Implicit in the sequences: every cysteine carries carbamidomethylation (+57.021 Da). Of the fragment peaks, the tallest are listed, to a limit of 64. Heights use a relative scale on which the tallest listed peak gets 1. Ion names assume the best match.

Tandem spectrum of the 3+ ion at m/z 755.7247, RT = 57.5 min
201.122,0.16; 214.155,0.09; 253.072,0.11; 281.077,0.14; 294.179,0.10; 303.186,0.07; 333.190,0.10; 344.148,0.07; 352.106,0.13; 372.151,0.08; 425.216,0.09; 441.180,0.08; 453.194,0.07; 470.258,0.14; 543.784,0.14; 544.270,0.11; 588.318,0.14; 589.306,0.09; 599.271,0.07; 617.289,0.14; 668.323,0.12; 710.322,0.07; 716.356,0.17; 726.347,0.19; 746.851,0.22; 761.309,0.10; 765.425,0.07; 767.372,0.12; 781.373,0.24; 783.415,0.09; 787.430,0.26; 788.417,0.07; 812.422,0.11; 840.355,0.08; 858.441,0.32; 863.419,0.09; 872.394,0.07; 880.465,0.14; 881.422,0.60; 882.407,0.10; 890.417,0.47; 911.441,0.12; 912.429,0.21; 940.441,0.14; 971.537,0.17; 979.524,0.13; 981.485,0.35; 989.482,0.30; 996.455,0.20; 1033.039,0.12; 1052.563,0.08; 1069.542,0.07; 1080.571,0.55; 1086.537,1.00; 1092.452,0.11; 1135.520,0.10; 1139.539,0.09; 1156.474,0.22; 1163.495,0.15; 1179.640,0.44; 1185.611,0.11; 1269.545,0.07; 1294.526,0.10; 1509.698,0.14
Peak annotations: 201.122 (b2), 333.190 (y2), 470.258 (y3), 710.322 (y5-NH3), 765.425 (b7), 872.394 (y6-H2O), 890.417 (y6), 911.441 (y15-NH3^2+), 981.485 (b9), 989.482 (y7), 1033.039 (y17^2+), 1080.571 (b10), 1086.537 (y8), 1179.640 (b11), 1185.611 (y9)
Proposed peptides: {"SILLNSHTDVVPVYQEHWK": "99%"}
Monoisotopic mass: 2264.1590 Da
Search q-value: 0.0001

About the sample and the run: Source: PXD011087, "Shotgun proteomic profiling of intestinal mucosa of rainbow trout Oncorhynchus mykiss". The biological source of the sample is Oncorhynchus mykiss. Conditions of this sample: material: posterior intestinal mucosa; treatment: Yersinia ruckeri biotype 1 (CSF007-82) bath exposure; time: 3 days post exposure; extract: FASP tryptic digest. enzyme=trypsin. Instrument: TripleTOF 5600.